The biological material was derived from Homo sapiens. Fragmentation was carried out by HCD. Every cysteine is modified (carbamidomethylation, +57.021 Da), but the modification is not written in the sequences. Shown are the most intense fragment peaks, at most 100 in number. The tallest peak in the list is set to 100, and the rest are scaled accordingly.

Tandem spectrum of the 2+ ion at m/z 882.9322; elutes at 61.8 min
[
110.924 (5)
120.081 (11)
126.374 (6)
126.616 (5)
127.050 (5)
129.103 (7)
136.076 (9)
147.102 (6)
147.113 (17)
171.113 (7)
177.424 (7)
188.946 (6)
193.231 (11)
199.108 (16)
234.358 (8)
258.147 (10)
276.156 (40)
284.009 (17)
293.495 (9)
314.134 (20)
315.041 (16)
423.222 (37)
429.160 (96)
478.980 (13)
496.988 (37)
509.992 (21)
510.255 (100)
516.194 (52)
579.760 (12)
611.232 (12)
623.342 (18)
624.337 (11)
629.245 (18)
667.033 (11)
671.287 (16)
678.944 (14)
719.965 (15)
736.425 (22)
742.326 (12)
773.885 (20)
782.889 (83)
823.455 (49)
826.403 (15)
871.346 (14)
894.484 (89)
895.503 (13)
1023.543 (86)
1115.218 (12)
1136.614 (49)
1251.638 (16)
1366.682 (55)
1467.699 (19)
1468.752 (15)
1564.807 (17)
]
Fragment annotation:
* 120.081 = immonium F
* 129.103 = y1-H2O
* 147.113 = y1
* 258.147 = y2-H2O
* 276.156 = y2
* 423.222 = y3
* 510.255 = y4
* 611.232 = b6-H2O
* 623.342 = y5
* 629.245 = b6
* 736.425 = y6
* 742.326 = b7
* 823.455 = y7
* 894.484 = y8
* 1023.543 = y9
* 1136.614 = y10
* 1251.638 = y11
Top candidate: [Acetyl]-PTDGTDLEASLLSFEK (99%)
Modifications: acetylation on the N-terminus
Theoretical neutral mass: 1763.8465 Da
Share of listed intensity explained: 45%
From protein: Protein lin-52 homolog (LIN52, Q52LA3)
Protein positions: 8-23
Order not fixed by the main ion series: P1-T5